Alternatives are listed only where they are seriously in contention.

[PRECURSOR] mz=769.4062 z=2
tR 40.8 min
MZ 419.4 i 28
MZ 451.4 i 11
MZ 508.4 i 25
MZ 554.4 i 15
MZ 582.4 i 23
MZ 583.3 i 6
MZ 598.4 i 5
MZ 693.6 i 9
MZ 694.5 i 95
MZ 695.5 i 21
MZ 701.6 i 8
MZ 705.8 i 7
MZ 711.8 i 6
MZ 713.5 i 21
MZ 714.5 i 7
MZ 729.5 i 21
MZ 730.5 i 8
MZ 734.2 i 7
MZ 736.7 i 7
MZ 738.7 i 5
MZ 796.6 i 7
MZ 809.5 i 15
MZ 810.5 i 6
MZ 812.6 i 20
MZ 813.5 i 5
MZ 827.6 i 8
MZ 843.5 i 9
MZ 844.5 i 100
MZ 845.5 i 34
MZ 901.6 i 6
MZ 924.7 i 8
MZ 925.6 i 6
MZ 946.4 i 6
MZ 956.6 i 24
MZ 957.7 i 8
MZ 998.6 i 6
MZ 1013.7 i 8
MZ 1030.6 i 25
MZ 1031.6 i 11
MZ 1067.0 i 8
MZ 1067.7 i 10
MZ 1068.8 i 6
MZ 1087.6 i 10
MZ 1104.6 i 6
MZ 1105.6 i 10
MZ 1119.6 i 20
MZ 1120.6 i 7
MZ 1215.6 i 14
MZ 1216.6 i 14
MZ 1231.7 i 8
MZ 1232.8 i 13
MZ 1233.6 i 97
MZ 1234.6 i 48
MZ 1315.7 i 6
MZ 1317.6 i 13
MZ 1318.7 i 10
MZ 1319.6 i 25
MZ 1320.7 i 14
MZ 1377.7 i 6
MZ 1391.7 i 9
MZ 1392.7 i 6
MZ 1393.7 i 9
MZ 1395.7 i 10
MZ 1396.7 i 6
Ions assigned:
451.4,y1 +K[iTRAQ8plex]
508.4,y2 +G
694.5,y4 +GE
809.5,y5 +D
956.6,y6 +F
1119.6,y7 +Y
419.4,b1 +[iTRAQ8plex]-N
582.4,b2 +Y
729.5,b3 +F
844.5,b4 +D
901.6,b5 +G
1030.6,b6 +E
1087.6,b7 +G
827.6,b4-NH3
554.4,a2
701.6,a3
583.3,b2 isotope
695.5,y4 isotope
730.5,b3 isotope
810.5,y5 isotope
845.5,b4 isotope
957.7,y6 isotope
1031.6,b6 isotope
1120.6,y7 isotope
Assignment: [iTRAQ8plex]-NYFDGEGK[iTRAQ8plex] 0.99
PTMs: an iTRAQ 8-plex tag on the N-terminus and an iTRAQ 8-plex tag on K8; Formula: C55[13C]14H104N16[15N]2O21; Precursor mass error: -3.6 ppm; Share of listed intensity explained: 52%; Bonds covered: 7 of 7; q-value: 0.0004; Source protein: Kinesin family member 23 (Kif23, A0A8I6GJ20); Neutral mass: 1536.798 Da; Order taken from the database: none

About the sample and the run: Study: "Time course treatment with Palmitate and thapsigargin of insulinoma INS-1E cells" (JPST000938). The sample was sourced from Rattus rattus. Recorded for this sample: material: INS-1E insulinoma cells; strain: INS-1E. Protein digestion was performed with trypsin. Fragmentation by CID; spectra measured on LTQ Orbitrap Velos. Fragment tolerance: 0.5 m/z.